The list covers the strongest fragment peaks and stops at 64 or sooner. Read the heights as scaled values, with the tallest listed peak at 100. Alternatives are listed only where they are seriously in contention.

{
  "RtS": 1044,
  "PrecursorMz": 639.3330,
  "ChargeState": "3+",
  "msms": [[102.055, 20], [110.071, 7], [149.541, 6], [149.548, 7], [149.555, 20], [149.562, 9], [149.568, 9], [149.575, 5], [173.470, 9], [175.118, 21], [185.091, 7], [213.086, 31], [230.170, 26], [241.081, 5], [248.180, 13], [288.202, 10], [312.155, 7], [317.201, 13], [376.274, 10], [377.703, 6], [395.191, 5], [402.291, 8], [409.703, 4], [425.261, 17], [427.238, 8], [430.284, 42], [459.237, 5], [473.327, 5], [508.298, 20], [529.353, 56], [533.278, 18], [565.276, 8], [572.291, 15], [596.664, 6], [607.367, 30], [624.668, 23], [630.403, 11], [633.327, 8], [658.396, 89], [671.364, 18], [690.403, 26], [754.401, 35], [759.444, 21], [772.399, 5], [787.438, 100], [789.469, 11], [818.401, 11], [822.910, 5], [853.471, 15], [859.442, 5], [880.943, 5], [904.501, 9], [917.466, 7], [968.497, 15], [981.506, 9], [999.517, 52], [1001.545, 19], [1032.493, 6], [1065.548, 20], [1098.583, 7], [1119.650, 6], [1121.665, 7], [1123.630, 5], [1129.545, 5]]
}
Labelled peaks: 175.118 (y1 +R) | 288.202 (y2 +L) | 425.261 (y3 +H) | 572.291 (y4 +M(+15.99)) | 671.364 (y5 +V) | 818.401 (y6 +M(+15.99)) | 409.703 (y6 2+) | 917.466 (y7 +V) | 459.237 (y7 2+) | 1032.493 (y8 +D) | 1129.545 (y9 +P) | 565.276 (y9 2+) | 317.201 (b1 +(+229.16)-S) | 430.284 (b2 +I) | 529.353 (b3 +V) | 658.396 (b4 +E) | 787.438 (b5 +E) | 999.517 (b7 +PD) | 1098.583 (b8 +V) | 508.298 (y4-CH4SO) | 607.367 (y5-CH4SO) | 754.401 (y6-CH4SO) | 377.703 (y6-CH4SO 2+) | 853.471 (y7-CH4SO) | 427.238 (y7-CH4SO 2+) | 968.497 (y8-CH4SO) | 1065.548 (y9-CH4SO) | 533.278 (y9-CH4SO 2+) | 981.506 (b7-H2O) | 402.291 (a2) | 630.403 (a4) | 759.444 (a5) | 633.327 (p-H2O 3+) | 185.091 (internal-PD-CO) | 213.086 (internal-PD) | 312.155 (internal-PDV) | 102.055 (E immonium) | 110.071 (H immonium) | 230.170 (whole tag)
Hits: {"(+229.16)-SIVEEPDVM(+15.99)VM(+15.99)HLR": "secure"}
Modifications: a TMT 6/10/11-plex tag on the N-terminus, oxidation on M9 and oxidation on M11
Calculated mass: 1914.9746 Da
Mass error: +1.3 ppm
Bond coverage: 13 of 13
Organism: Chaetomium thermophilum

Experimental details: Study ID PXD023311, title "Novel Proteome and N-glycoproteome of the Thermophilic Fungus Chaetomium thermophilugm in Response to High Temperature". The sample is from Thermochaetoides thermophila. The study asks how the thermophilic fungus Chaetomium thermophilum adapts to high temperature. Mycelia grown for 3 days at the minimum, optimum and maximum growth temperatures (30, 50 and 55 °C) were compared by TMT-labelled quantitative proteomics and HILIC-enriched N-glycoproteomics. Conditions of this sample: strain: CGMCC 3.17990; material: mycelium; medium: CCM medium; time: 3 days growth; temperature: 30, 50 and 55 °C mixed in one TMT set; fraction: 8. Proteins were proteolysed with trypsin. MS2 spectra: HCD, acquired on Q Exactive Plus.